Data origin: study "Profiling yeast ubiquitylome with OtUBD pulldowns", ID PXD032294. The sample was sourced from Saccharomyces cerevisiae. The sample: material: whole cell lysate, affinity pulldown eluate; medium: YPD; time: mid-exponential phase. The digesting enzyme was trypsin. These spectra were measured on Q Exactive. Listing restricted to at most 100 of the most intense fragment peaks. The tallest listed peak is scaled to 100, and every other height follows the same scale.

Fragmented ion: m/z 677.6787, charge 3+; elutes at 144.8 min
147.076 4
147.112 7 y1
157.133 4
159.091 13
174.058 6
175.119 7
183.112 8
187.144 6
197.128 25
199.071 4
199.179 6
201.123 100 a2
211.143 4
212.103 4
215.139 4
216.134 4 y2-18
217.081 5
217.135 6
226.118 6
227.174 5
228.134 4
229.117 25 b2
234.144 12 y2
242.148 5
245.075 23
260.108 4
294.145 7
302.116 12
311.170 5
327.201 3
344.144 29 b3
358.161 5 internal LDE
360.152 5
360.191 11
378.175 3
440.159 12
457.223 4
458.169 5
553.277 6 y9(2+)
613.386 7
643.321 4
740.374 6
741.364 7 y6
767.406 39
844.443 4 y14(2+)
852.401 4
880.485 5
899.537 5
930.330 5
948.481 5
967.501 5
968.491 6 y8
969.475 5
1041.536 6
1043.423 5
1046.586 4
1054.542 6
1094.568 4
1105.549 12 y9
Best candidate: DLDEVLQIHQVFM(ox)NVSK
Reliability: 90%
Mods: oxidation on M13
Chemical formula: C89H143N23O29S
Explained intensity: 39%
Organism: Saccharomyces cerevisiae
Order not fixed by the main ion series: D1-L2, E4-I8, Q10-V11, F12-V15